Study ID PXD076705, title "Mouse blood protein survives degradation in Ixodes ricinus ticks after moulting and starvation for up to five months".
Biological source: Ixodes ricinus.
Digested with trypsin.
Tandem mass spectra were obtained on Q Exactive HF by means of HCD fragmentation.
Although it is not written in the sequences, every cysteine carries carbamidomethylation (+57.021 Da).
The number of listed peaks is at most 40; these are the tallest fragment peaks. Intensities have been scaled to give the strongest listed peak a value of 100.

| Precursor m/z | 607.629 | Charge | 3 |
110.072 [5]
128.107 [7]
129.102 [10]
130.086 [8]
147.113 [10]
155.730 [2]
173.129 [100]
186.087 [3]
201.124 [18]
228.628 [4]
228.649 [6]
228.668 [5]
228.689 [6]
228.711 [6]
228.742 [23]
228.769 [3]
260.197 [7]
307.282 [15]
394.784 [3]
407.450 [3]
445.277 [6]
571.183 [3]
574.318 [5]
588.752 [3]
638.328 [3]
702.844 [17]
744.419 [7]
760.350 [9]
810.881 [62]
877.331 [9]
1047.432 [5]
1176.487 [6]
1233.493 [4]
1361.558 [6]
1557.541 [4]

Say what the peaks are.
147.113 [y1 +K]; 260.197 [y2 +L]; 445.277 [y4 +GQ]; 574.318 [y5 +E]; 744.419 [y7 +GL]; 638.328 [y11²⁺]; 702.844 [y12²⁺ +E]; 760.350 [y13²⁺ +D]; 810.881 [y14²⁺ +T]; 201.124 [b2 +SI]; 129.102 [y1-H2O]; 130.086 [y1-NH3]; 173.129 [a2]; 186.087 [internal GQ]

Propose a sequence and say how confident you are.
SITDEERMDGLEGQLK - 99%

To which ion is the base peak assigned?
The annotation at m/z 173.129 is a2, which stands for the first 2 residues (SI), charge 1+, minus CO.

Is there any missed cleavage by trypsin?
The missed-cleavage count is 1, with no cut after R7.

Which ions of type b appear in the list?
b2.